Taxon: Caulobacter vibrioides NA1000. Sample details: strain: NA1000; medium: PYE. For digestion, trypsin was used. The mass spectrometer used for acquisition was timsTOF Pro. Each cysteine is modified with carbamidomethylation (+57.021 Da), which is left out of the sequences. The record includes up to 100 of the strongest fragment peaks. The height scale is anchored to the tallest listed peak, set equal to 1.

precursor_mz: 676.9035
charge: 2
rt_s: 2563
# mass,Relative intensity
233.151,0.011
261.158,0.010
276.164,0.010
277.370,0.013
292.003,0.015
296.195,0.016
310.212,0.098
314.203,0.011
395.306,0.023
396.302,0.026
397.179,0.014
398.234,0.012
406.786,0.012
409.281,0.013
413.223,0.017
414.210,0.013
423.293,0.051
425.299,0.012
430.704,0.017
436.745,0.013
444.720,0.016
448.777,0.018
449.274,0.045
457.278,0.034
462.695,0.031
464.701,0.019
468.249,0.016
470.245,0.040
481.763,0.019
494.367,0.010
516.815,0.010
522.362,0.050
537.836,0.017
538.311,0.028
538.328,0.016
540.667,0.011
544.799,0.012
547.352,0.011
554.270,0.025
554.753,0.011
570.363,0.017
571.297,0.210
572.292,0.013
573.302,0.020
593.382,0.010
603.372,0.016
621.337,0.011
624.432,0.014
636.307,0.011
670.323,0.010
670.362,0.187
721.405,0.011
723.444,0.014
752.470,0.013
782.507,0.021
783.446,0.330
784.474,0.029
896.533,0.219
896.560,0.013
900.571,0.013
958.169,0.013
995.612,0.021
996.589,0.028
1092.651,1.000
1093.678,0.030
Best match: FIPVILVTGHTR
Probability correct: 0.99
Other candidates: none
Modifications: none
Chemical formula: C64H105N17O15
Calculated monoisotopic mass: 1351.7976 Da
Intensity explained: 77%
Bond coverage: 10 of 11
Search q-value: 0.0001
Organism: Caulobacter vibrioides
Neutral mass: 1351.792 Da
Order taken from the database: T11-R12
Fragment matches: 276.164 [y2 +TR] | 413.223 [y3 +H] | 470.245 [y4 +G] | 571.297 [y5 +T] | 670.362 [y6 +V] | 783.446 [y7 +L] | 896.533 [y8 +I] | 448.777 [y8++] | 995.612 [y9 +V] | 1092.651 [y10 +P] | 603.372 [y11++ +I] | 261.158 [b2 +FI] | 457.278 [b4 +PV] | 570.363 [b5 +I] | 782.507 [b7 +LV] | 554.270 [y5-NH3] | 538.311 [y10-NH3++] | 310.212 [IPV internal] | 397.179 [TGHT internal] | 423.293 [IPVI internal] | 522.362 [PVILV internal]